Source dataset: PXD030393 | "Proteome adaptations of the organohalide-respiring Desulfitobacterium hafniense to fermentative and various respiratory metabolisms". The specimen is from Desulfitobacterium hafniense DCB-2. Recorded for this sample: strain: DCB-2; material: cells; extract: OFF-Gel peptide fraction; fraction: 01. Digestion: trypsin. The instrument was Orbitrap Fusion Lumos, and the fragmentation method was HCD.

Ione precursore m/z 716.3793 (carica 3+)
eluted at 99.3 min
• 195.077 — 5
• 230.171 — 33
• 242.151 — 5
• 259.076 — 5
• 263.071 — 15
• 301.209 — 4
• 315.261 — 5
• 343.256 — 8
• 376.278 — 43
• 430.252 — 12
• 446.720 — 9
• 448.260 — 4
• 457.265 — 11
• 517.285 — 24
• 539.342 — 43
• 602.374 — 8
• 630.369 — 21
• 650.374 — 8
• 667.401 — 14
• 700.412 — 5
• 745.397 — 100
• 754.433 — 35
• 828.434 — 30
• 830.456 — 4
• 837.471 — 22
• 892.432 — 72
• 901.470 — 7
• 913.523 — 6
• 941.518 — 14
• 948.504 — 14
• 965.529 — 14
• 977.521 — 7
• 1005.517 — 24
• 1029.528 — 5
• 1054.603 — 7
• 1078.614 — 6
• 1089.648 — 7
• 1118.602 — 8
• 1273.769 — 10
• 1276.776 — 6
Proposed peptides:
* (+229.16)-AESIDM(+15.99)ILQM(+15.99)SQYK(+229.16), very strong, 99%
Calculated mass: 2146.1056 Da; Precursor error: +4.9 ppm; Cleavages seen: 13 of 13; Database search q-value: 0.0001; Source protein: Ribosomal protein uS12 methylthiotransferase RimO (rimO, Q24W37); Protein's organism: Desulfitobacterium hafniense; Order taken from the database: none
Peak labels: 230.17 is cleaved tag | 242.15 is internal LQ | 263.07 is internal DM(+15.99) | 301.21 is b1 | 376.28 is y1 | 430.25 is b2 | 517.29 is b3 | 539.34 is y2 | 602.37 is a4 | 630.37 is b4 | 650.37 is y3-NH3 | 667.40 is y3 | 745.40 is b5 | 754.43 is y4 | 828.43 is b6-CH4SO | 837.47 is y5-CH4SO | 892.43 is b6 | 901.47 is y5 | 941.52 is b7-CH4SO | 965.53 is y6-CH4SO | 977.52 is a7 | 1005.52 is b7 | 1029.53 is y6 | 1054.60 is b8-CH4SO | 1078.61 is y7-CH4SO | 1118.60 is b8